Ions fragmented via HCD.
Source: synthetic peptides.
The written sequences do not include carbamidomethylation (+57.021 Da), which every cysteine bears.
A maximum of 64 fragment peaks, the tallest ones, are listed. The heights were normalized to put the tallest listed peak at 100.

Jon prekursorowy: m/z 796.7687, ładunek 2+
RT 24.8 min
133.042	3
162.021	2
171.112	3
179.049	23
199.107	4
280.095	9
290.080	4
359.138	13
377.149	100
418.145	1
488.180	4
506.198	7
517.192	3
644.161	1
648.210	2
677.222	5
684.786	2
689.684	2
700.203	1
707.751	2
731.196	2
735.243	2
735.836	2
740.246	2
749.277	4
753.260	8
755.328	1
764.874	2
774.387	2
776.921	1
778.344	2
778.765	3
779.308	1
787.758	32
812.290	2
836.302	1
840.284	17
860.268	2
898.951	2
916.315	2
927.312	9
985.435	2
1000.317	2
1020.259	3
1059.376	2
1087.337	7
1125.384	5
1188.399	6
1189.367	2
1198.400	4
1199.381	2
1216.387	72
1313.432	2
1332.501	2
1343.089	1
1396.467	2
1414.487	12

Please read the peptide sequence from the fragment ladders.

The precursor's neutral mass is 1591.523 Da, given m/z 796.7687 and charge 2+.

The y ladder begins at 19.018 (water plus a proton) and is read from the C-terminus:
y1 179.049: +160.031 = C(+57.02)
y2 280.095: +101.046 = T
y3 377.149: +97.054 = P
y4 506.198: +129.049 = E
y6 753.260: +247.062 = a gap, perhaps C(+57.02) + S
y7 916.315: +163.055 = Y
Mass difference, last y ion to MH+: 676.22 = a gap (residues unknown)

b-ion ladder, read starting at the N-terminus, from a single proton (1.007):
b ion 517.192: +516.185 = a gap (residues unknown)
b ion 677.222: +160.030 = C(+57.02)
b ion 840.284: +163.062 = Y
b ion 927.312: +87.028 = S
b ion 1087.337: +160.025 = C(+57.02)
b ion 1216.387: +129.050 = E
b ion 1313.432: +97.045 = P
b ion 1414.487: +101.055 = T
From the end of the b ladder to the whole peptide (MH+, less water): 160.03 = C(+57.02)

So far the sequence reads [gap 516.185]CYSCEPTC, with masses in place of the unread parts.

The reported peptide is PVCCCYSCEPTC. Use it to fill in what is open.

516.185 Da is PVC[+57.0215]C[+57.0215], whose residues add up to 516.182.
Peptide mass: 1591.523 Da (calculated).

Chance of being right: 0.99
What each peak is: 133.04 imm. C(cam) | 171.11 int. PT-28 | 179.05 y1 | 199.11 int. PT | 280.10 y2 | 290.08 int. CE | 359.14 y3-18 | 377.15 y3 | 488.18 y4-18 | 506.20 y4 | 517.19 b4 | 644.16 int. CCCY | 648.21 y5-18 | 677.22 b5 | 735.24 y6-18 | 753.26 y6 | 787.76 prec-18^2 | 812.29 a6 | 840.28 b6 | 916.32 y7 | 927.31 b7 | 1087.34 b8 | 1188.40 a9 | 1198.40 b9-18 | 1216.39 b9 | 1313.43 b10 | 1396.47 b11-18 | 1414.49 b11